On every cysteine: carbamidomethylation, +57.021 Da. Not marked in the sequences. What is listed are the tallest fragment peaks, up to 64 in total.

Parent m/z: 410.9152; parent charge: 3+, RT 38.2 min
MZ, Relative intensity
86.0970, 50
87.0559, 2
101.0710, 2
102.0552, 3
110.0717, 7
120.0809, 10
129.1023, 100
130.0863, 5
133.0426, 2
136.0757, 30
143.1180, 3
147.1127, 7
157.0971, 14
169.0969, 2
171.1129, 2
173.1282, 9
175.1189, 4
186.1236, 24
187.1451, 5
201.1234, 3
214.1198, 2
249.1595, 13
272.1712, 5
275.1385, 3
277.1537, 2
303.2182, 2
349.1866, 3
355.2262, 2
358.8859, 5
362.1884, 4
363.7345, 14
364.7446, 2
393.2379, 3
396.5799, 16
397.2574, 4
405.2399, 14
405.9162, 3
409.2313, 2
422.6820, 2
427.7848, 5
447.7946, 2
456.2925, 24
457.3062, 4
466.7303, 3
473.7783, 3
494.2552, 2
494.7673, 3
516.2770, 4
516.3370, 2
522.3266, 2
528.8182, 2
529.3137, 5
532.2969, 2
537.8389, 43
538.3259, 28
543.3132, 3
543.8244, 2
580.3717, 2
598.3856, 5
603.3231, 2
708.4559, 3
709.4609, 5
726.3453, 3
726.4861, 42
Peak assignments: 147.1127 [y1+], 363.7345 [y6++], 427.7848 [y7++], 456.2925 [y8++], 358.8859 [y9+++], 157.0971 [b1+], 130.0863 [y1-NH3+], 529.3137 [y9-NH3++], 129.1023 [a1+], 349.1866 [a3+], 405.2399 [prec-NH3+++], 186.1236 [internal-GK], 214.1198 [internal-VN], 86.0970 [immonium L/I], 87.0559 [immonium N], 136.0757 [immonium Y]
Potential peptides: {"[Carbamyl]-LYGKPIRVNK": "98%"}
Mods: carbamylation on the N-terminus | Molecular formula: C56H95N17O14 | Calculated mass: 1229.7244 Da | Precursor mass error: -0.5 ppm | Intensity explained: 52% | Protein: Splicing factor 3B subunit 4 (SF3B4, Q15427) | Location: 79-88 | Precursor neutral mass: 1229.724 Da

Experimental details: The material is from Homo sapiens. Sample conditions: strain: U2OS; extract: His10-SUMO-2 conjugate purification (denaturing). The protease here was trypsin. How were the ions fragmented? By HCD.